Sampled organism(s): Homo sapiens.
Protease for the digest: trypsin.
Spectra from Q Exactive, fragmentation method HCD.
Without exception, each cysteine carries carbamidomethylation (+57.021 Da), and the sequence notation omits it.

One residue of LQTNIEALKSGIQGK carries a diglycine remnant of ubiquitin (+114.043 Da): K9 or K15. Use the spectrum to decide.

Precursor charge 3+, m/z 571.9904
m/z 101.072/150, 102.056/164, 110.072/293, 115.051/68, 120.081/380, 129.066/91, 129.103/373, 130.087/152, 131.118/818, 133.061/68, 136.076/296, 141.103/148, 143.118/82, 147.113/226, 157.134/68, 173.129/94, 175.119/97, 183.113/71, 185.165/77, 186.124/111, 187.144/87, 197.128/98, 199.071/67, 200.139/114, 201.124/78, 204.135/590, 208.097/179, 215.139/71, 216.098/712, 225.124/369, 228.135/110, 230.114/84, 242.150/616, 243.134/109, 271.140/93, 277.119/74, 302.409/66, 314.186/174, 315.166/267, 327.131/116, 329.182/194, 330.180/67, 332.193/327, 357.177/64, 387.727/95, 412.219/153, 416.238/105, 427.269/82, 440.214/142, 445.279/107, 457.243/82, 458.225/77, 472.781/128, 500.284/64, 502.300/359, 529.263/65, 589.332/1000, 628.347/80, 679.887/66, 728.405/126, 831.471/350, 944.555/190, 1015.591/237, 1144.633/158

The modified residue is K9: LQTNIEALK[GG]SGIQGK. A fit to y2 at 204.135, y5 at 502.300 and y6 at 589.332 is obtained with K9 and not with K15.

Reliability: 99%
Fragment ions: 589.332 = y6, 216.098 = int(TN), 242.150 = b2, 204.135 = y2, 129.103 = y1-H2O, 225.124 = b2-NH3, 502.300 = y5, 831.471 = y7, 332.193 = y3, 315.166 = y3-NH3, 1015.591 = y9, 147.113 = y1, 329.182 = int(TNI), 944.555 = y8, 314.186 = y3-H2O, 102.056 = imm(E), 1144.633 = y10, 130.087 = y1-NH3, 101.072 = imm(Q), 440.214 = b4-NH3, 472.781 = y8++, 200.139 = int(NI-CO), 186.124 = y2-H2O, 228.135 = int(NI), 243.134 = int(IE), 445.279 = y4, 416.238 = y7++, 230.114 = int(QT), 457.243 = b4, 427.269 = y4-H2O, 458.225 = int(TNIE), 215.139 = int(IE-CO), 330.180 = int(K[GG]S), 500.284 = int(LK[GG]SG), 357.177 = int(NIE)